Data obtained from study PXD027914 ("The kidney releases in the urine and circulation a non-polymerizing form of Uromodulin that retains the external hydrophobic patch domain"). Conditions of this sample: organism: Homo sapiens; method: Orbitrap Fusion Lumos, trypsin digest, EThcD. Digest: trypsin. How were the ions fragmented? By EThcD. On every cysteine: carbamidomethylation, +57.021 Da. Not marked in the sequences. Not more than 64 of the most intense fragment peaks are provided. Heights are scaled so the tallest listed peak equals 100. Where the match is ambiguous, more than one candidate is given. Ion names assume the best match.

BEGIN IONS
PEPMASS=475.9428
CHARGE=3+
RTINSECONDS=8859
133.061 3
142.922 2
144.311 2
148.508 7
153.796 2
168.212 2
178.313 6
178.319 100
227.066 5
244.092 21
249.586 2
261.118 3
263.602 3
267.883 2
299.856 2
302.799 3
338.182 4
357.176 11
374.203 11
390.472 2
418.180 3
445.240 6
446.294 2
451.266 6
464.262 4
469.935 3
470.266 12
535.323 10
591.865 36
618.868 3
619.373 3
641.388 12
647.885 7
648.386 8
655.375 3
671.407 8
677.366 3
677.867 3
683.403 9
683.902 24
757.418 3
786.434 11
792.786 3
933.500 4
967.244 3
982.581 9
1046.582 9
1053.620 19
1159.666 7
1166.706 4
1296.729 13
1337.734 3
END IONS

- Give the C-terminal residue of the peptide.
  K = lysine.

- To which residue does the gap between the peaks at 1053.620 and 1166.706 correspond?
  The residue mass of leucine or isoleucine (L/I) is 113.084, which matches the gap of 113.086.

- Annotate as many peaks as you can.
  y9++ at 535.32; y10++ at 591.87; z5 at 641.39; z8 at 982.58; z9 at 1053.62; z10 at 1166.71; z11++ at 647.89; b2 at 244.09; b3 at 357.18; c1 at 133.06; c2 at 261.12; c3 at 374.20; c4 at 445.24; c6 at 671.41; c7 at 786.43; c8 at 933.50; c9 at 1046.58; c10 at 1159.67; c11 at 1296.73; z6+H at 757.42; b2-NH3 at 227.07; precursor-H2O+++ at 469.94; precursor-NH3+++ at 470.27; z11++ isotope at 648.39

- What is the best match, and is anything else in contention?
  DQIALIDFLLHK, probability 0.99

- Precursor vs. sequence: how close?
  Expected m/z 475.9415; deviation +2.7 ppm.

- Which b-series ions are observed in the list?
  b2 and b3.

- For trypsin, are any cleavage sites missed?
  None were missed.

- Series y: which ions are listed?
  y9 and y10.